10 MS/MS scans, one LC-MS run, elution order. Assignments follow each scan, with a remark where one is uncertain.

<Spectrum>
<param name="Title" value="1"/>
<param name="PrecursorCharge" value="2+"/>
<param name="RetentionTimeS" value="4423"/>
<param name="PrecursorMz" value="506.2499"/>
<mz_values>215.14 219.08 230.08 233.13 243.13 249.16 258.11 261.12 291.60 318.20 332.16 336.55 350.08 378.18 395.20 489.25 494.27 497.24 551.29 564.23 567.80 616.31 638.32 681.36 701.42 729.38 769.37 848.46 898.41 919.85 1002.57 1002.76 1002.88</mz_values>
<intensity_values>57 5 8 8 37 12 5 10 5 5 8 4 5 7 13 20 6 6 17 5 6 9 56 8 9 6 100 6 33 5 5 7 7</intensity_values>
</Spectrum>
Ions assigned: 395.20 is y3 +GYR | 494.27 is y4 +V | 551.29 is y5 +G | 638.32 is y6 +S | 769.37 is y7 +M | 898.41 is y8 +E | 243.13 is b2 +LE | 378.18 is y3-NH3 | 215.14 is a2 | 497.24 is parent-H2O 2+ | 219.08 is internal MS
Rank 1: LEMSGVGYR
Assignment confidence: 99%
Alternative assignments: n/a
PTMs: none
Molecular formula: C43H70N12O14S
Precursor error: -0.3 ppm
Matched intensity: 67%

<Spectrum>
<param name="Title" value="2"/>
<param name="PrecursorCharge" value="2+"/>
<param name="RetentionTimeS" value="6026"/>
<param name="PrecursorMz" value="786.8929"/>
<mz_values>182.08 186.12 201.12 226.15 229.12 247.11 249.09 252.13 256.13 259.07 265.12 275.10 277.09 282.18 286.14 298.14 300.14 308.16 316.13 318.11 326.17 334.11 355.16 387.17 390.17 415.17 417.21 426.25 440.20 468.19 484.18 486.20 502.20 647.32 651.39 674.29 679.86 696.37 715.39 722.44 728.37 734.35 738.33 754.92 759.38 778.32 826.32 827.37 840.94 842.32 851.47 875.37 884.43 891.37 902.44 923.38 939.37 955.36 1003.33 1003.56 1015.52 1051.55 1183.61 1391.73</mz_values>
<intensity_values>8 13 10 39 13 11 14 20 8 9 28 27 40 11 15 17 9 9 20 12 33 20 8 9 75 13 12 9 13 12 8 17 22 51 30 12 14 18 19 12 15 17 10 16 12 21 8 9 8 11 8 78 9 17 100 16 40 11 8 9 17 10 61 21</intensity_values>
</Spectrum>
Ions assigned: 647.32 is y6 | 734.35 is y7 +S | 902.44 is y9 +PA | 1015.52 is y10 +I | 1183.61 is y12 +PA | 277.09 is b2 +M[+15.9949]E | 390.17 is b3 +I | 884.43 is y9-H2O | 259.07 is b2-H2O | 326.17 is b3-CH4SO | 249.09 is a2 | 256.13 is internal PAS | 282.18 is internal IPA
Rank 1: M[+15.9949]EIPAIPASPQGMSK
Assignment confidence: 90%
Alternative assignments: n/a
PTMs: oxidation on M1
Molecular formula: C67H113N17O22S2
Precursor error: +1.6 ppm
Matched intensity: 35%
Another precursor seems to contribute: ADM[+15.9949]PAMPPGGMGGGM[+15.9949]Y, charge 2, m/z 786.30; its peaks: 182.08 is y1 | 334.11 is b3 | 502.20 is b5 | 842.32 is y9 | 939.37 is y10

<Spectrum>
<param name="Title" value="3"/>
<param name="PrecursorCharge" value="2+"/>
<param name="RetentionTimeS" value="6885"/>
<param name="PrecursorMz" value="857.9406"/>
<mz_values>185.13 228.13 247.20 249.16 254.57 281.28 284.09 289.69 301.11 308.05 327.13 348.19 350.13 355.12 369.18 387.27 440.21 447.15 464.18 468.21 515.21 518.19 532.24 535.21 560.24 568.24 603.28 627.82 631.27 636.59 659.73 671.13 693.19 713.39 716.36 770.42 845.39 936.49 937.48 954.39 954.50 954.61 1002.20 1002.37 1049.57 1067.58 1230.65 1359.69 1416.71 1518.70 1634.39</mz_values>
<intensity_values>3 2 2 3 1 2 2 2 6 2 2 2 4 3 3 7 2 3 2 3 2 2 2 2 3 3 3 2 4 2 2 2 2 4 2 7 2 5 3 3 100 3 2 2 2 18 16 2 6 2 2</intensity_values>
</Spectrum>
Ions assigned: 387.27 is y3 +LVR | 713.39 is y7 | 770.42 is y8 +G | 954.50 is y10 +PS | 1067.58 is y11 +L | 1230.65 is y12 +Y | 1359.69 is y13 +E | 1416.71 is y14 +G | 185.13 is b2 +AL | 936.49 is y10-H2O | 937.48 is y10-NH3 | 1049.57 is y11-H2O | 468.21 is b5-NH3 | 631.27 is b6-NH3 | 228.13 is internal LN | 301.11 is internal NGE | 327.13 is internal PGGD | 350.13 is internal GEY | 440.21 is internal PGGDL | 464.18 is internal NGEY
Rank 1: ALNGEYLPSGPGGDLVR
Assignment confidence: 99%
Alternative assignments: n/a
PTMs: none
Molecular formula: C75H119N21O25
Precursor error: -1.1 ppm
Matched intensity: 74%

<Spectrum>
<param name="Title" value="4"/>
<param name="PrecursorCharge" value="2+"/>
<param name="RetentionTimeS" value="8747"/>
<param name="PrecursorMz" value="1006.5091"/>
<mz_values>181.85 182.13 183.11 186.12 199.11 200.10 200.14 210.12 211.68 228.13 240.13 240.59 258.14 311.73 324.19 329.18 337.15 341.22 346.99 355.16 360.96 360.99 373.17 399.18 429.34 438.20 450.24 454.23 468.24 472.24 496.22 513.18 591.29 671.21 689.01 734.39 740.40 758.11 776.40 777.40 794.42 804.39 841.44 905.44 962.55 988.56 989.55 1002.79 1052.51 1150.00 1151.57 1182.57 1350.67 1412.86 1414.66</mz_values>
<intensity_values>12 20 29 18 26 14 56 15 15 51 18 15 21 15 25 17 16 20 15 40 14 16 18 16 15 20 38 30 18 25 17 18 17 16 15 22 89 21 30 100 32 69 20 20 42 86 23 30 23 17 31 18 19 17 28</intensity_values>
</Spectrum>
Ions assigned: 450.24 is y4 | 804.39 is y7 +PEQ | 905.44 is y8 +T | 1052.51 is y9 +F | 1414.66 is y12 +AQY | 228.13 is b2 +QV | 341.22 is b3 +L | 186.12 is y2-H2O | 740.40 is y7-CH4SO | 841.44 is y8-CH4SO | 1151.57 is y10-CH4SO | 1350.67 is y12-CH4SO | 210.12 is b2-H2O | 324.19 is b3-NH3 | 468.24 is b5-NH3 | 200.14 is a2 | 240.13 is internal LSG-H2O | 258.14 is internal LSG | 329.18 is internal SGIA | 337.15 is internal PEQ-H2O | 355.16 is internal PEQ
Rank 1: QVLSGIAQYFTPEQM[+15.9949]VGK
Assignment confidence: 90%
Alternative assignments: n/a
PTMs: oxidation on M15
Molecular formula: C90H142N22O28S
Precursor error: -2.4 ppm
Matched intensity: 44%

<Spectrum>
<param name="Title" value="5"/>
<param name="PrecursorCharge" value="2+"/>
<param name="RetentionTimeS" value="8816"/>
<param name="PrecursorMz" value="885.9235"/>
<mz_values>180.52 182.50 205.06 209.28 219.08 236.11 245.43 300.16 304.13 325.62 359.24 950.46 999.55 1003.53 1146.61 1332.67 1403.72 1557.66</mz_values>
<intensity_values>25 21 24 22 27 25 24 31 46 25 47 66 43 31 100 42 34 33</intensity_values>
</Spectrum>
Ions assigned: 359.24 is y3 +ALR | 950.46 is y8 | 304.13 is b3 +VGM[+15.9949] | 999.55 is y9-CH4SO | 1146.61 is y10-CH4SO | 1403.72 is y13-CH4SO | 300.16 is internal DAL
Rank 1: VGM[+15.9949]AGEFITM[+15.9949]EVDALR
Assignment confidence: 60%
Alternative assignments: n/a

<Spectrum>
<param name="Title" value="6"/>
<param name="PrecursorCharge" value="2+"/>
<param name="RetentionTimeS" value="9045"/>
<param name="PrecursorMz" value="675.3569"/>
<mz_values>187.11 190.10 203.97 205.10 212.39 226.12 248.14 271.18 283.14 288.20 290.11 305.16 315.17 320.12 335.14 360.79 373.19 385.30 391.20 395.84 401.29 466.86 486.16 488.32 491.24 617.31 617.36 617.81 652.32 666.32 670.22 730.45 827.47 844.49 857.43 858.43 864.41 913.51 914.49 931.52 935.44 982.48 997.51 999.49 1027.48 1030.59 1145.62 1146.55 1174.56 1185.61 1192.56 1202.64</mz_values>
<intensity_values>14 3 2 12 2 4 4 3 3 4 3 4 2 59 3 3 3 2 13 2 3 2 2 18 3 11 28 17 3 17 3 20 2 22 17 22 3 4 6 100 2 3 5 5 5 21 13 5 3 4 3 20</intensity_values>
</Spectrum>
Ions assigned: 288.20 is y2 +LR | 401.29 is y3 +L | 488.32 is y4 +S | 617.36 is y5 +E | 730.45 is y6 +L | 844.49 is y7 +N | 931.52 is y8 +S | 1030.59 is y9 +V | 1145.62 is y10 +D | 1202.64 is y11 +G | 205.10 is b2 +FG | 320.12 is b3 +D | 271.18 is y2-NH3 | 827.47 is y7-NH3 | 913.51 is y8-H2O | 914.49 is y8-NH3 | 1185.61 is y11-NH3 | 187.11 is internal VS | 315.17 is internal SNL
Rank 1: FGDVSNLESLLR
Assignment confidence: 99%
Alternative assignments: n/a
PTMs: none
Molecular formula: C59H96N16O20
Precursor error: +0.4 ppm
Matched intensity: 66%

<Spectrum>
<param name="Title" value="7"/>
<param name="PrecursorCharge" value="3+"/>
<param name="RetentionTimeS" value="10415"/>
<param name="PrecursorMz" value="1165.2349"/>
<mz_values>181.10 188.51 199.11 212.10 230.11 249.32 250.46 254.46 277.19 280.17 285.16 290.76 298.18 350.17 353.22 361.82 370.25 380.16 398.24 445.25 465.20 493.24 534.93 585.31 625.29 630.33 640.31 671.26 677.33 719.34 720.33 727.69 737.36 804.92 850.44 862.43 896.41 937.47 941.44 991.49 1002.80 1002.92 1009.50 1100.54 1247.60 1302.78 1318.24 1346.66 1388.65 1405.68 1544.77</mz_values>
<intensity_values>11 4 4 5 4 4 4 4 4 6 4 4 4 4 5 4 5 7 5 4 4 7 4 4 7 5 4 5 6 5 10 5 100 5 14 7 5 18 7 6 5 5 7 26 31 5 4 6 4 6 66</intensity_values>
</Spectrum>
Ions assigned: 493.24 is y5 | 640.31 is y6 +F | 737.36 is y7 +P | 850.44 is y8 +I | 937.47 is y9 +S | 1100.54 is y10 +Y | 1247.60 is y11 +F | 1346.66 is y12 +V | 1544.77 is y14 +PT | 398.24 is b5 | 862.43 is b9 | 1009.50 is b10 +F | 1405.68 is b15 | 719.34 is y7-H2O | 720.33 is y7-NH3 | 630.33 is b7-H2O | 991.49 is b10-H2O | 1388.65 is b15-NH3 | 370.25 is a5 | 181.10 is internal PT-H2O | 199.11 is internal PT | 212.10 is internal PN | 230.11 is internal TQ | 280.17 is internal PTV-H2O | 285.16 is internal GAGV | 298.18 is internal PTV | 350.17 is internal VSY | 445.25 is internal PTVF | 465.20 is internal SYVD
Rank 1: IGAGVSYVDFPNGGAIDSTQPTVFYSIPFGSSSR
Assignment confidence: 90%
Alternative assignments: n/a
PTMs: none
Molecular formula: C158H233N39O51
Precursor error: -0.3 ppm
Matched intensity: 78%

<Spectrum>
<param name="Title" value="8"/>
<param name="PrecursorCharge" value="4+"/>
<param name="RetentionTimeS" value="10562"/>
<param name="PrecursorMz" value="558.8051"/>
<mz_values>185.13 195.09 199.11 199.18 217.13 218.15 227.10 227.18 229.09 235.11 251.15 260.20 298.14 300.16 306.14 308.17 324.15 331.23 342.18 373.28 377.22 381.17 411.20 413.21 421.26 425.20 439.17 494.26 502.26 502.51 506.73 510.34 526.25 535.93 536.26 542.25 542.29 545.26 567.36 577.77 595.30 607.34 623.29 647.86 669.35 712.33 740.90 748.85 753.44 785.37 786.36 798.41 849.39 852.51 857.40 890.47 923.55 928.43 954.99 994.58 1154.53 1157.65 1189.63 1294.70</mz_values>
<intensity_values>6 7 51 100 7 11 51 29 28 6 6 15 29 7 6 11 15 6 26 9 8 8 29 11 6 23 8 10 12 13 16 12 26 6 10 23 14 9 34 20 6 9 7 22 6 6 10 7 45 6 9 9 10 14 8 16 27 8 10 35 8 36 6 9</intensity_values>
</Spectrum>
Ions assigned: 260.20 is y2 +LK | 373.28 is y3 +L | 510.34 is y4 +H | 567.36 is y5 +G | 753.44 is y6 +W | 377.22 is y6 2+ | 852.51 is y7 +V | 923.55 is y8 +A | 994.58 is y9 +A | 1157.65 is y10 +Y | 1294.70 is y11 +H | 647.86 is y11 2+ | 740.90 is y12 2+ +W | 798.41 is y13 2+ +D | 890.47 is y15 2+ +AI | 954.99 is y16 2+ +E | 669.35 is y17 3+ +P | 502.26 is y17 4+ | 227.18 is b2 +IL | 199.18 is a2 | 185.13 is internal AI | 195.09 is internal GH | 199.11 is internal PE-CO | 227.10 is internal PE | 235.11 is internal YA | 251.15 is internal HL | 298.14 is internal PEA | 300.16 is internal AID | 306.14 is internal YAA | 308.17 is internal GHL | 324.15 is internal WH | 381.17 is internal WGH | 421.26 is internal GHLL | 439.17 is internal DWH | 526.25 is internal PEAID | 712.33 is internal PEAIDW | 502.51 is y17 4+ isotope
Rank 1: ILPEAIDWHYAAVWGHLLK
Assignment confidence: 99%
Alternative assignments: n/a
PTMs: none
Molecular formula: C109H158N26O25
Precursor error: +1.0 ppm
Matched intensity: 68%

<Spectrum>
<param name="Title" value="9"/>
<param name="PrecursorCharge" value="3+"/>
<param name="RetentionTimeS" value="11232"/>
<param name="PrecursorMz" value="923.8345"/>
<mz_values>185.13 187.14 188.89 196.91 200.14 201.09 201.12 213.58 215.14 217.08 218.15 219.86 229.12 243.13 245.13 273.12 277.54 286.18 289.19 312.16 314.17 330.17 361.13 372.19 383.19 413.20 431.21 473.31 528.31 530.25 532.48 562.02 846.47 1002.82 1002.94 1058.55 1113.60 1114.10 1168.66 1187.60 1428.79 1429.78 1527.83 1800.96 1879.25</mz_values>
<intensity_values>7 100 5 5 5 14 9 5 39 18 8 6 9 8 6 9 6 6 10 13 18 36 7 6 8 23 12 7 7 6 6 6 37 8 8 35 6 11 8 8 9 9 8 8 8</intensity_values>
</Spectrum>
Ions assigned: 218.15 is y2 +AK | 289.19 is y3 +A | 473.31 is y5 +LA | 846.47 is y8 +PFE | 1058.55 is y10 +PD | 1187.60 is y11 +E | 1527.83 is y14 +VLK | 1113.60 is y21 2+ | 215.14 is b2 +TL | 330.17 is b3 +D | 431.21 is b4 +T | 200.14 is y2-H2O | 201.12 is y2-NH3 | 312.16 is b3-H2O | 413.20 is b4-H2O | 187.14 is a2 | 185.13 is internal IA | 201.09 is internal AE | 217.08 is internal DT | 229.12 is internal LD | 243.13 is internal EL | 245.13 is internal PF | 273.12 is internal TGN | 286.18 is internal TIA | 314.17 is internal IAE | 372.19 is internal TGNV | 1114.10 is y21 2+ isotope
Rank 1: TLDTIAELLTGNVLKEPDPFELAAAK
Assignment confidence: 90%
Alternative assignments: n/a
PTMs: none
Molecular formula: C125H205N29O41
Precursor error: -1.1 ppm
Matched intensity: 79%

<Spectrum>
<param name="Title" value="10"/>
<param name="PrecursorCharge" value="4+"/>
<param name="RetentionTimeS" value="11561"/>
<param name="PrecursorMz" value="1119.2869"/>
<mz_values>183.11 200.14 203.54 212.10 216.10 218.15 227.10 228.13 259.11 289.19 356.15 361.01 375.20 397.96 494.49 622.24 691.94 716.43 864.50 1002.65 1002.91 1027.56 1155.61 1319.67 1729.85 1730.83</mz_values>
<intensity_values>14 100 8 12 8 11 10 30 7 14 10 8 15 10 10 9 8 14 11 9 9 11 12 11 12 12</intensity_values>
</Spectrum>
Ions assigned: 218.15 is y2 +AK | 289.19 is y3 +A | 716.43 is y7 | 1155.61 is y10 +EYF | 1729.85 is y15 | 228.13 is b2 +NI | 375.20 is b3 +F | 200.14 is a2 | 212.10 is internal NP | 216.10 is internal QS | 227.10 is internal PE | 356.15 is internal PEE
Rank 1: NIFQSDNPEEMMLAVNKIVHEGFTPNEAYEYFNTLVAAK
Assignment confidence: 60%
Alternative assignments: n/a

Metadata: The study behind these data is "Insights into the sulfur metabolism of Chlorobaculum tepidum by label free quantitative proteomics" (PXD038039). The sample material stems from Chlorobaculum tepidum TLS. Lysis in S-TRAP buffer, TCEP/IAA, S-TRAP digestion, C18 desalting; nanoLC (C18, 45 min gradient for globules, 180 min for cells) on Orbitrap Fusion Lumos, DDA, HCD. Sample conditions: material: whole cell lysate; time: 40 hours post incubation. The peptides come from proteins digested with trypsin. Precursors were fragmented using HCD.